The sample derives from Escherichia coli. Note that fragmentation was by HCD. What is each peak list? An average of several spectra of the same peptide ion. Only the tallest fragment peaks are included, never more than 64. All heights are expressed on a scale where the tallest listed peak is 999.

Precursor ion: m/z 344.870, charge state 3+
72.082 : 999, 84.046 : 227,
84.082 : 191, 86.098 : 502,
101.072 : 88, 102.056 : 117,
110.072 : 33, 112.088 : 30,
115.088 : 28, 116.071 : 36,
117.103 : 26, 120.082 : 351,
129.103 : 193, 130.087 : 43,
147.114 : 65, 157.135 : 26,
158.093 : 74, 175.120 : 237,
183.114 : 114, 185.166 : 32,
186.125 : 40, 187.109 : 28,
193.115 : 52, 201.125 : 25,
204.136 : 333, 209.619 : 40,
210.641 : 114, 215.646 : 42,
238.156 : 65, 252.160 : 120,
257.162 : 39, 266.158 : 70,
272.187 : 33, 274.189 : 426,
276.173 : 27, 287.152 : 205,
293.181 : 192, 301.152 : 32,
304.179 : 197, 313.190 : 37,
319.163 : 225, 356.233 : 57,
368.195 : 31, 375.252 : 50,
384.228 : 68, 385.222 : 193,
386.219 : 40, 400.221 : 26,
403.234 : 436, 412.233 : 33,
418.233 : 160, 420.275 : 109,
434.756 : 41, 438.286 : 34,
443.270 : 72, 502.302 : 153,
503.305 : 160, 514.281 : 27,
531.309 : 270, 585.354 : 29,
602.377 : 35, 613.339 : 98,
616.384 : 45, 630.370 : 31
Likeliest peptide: FRVQVEVR
Conf.: high
Modified residues: none; Molecular formula: C46H77N15O12; Calculated mass: 1031.5876 Da; Cleavages seen: 5 of 7; From protein: Adenylosuccinate lyase (purB, P0AB89); Species: Escherichia coli; Order taken from the database: V3-Q4, V5-E6
Annotated peaks:
72.082 imm. V
274.189 y2
120.082 imm. F
531.309 b4
175.120 y1
84.046 imm. E-18
287.152 b2-17
304.179 b2
385.222 y3-18
503.305 a4
502.302 y4
102.056 imm. E
101.072 imm. Q
158.093 y1-17
443.270 y7^2+
266.158 b4^2+
193.115 y3-18^2+
375.252 a3
434.756 y7-17^2+
386.219 b3-17
257.162 y2-17
112.088 imm. R-17
514.281 b4-17